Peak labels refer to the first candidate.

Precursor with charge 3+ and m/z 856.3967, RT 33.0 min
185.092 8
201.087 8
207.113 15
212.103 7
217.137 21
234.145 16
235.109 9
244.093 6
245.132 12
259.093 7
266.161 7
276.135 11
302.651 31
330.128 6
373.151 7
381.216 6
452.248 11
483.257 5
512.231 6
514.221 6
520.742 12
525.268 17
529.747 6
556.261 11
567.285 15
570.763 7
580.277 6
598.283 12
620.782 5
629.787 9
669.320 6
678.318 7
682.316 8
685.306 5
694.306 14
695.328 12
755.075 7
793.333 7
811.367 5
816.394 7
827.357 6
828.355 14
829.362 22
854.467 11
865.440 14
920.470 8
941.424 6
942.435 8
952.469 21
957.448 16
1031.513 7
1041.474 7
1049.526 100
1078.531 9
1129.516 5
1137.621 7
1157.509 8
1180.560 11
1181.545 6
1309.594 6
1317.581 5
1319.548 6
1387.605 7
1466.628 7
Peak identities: 185.092 (internal PS) | 201.087 (internal EA) | 207.113 (internal FS-CO) | 234.145 (y2+) | 235.109 (internal FS) | 244.093 (internal QD) | 259.093 (internal EE) | 266.161 (b2+) | 276.135 (internal FQ) | 330.128 (internal AEE) | 373.151 (internal MPSG) | 381.216 (y3+) | 452.248 (y4+) | 483.257 (internal PSGLQ) | 520.742 (b9-H2O++) | 525.268 (y10++) | 529.747 (b9++) | 556.261 (b10-H2O++) | 567.285 (b5+) | 598.283 (internal PSGLQD) | 620.782 (b11-H2O++) | 629.787 (b11++) | 678.318 (y6-NH3+) | 682.316 (b6+) | 685.306 (b12-H2O++) | 694.306 (b12++) | 695.328 (y6+) | 811.367 (b7-H2O+) | 865.440 (y8+) | 952.469 (y9+) | 957.448 (b8+) | 1031.513 (y10-H2O+) | 1041.474 (b9-NH3+) | 1049.526 (y10+) | 1129.516 (b10+) | 1180.560 (y11+) | 1309.594 (y12+) | 1387.605 (b12+)
Suggested sequence: HKTEADFQTAEEMPSGLQDAFSK
Chance of being right: 0.99
Competing matches: none
PTMs: none
Molecular formula: C110H167N29O40S
Monoisotopic mass: 2566.1646 Da
Bonds covered: 15 of 22
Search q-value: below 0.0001
Source protein: Mitochondrial import receptor subunit tom34 (EmuJ_000887500, A0A068Y8X6)
Location: 263-285
Order not shown by the fragments: H1-K2, T3-A5, F7-Q8, G16-L17, Q18-D19, S22-K23

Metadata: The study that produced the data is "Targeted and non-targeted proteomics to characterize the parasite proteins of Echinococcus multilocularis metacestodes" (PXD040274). Organism: Echinococcus multilocularis. Vesicle tissue lysed in 8 M urea, reduced, alkylated, short SDS-PAGE, lane cut into five slices, in-gel trypsin digestion; nanoLC C18 40-min gradient on Q Exactive, data-dependent top-10 label-free acquisition. Recorded for this sample: material: metacestode vesicle tissue; method: nanoLC C18, Q Exactive, data-dependent label-free. Proteins were subjected to digestion with trypsin. Note that fragmentation was by HCD.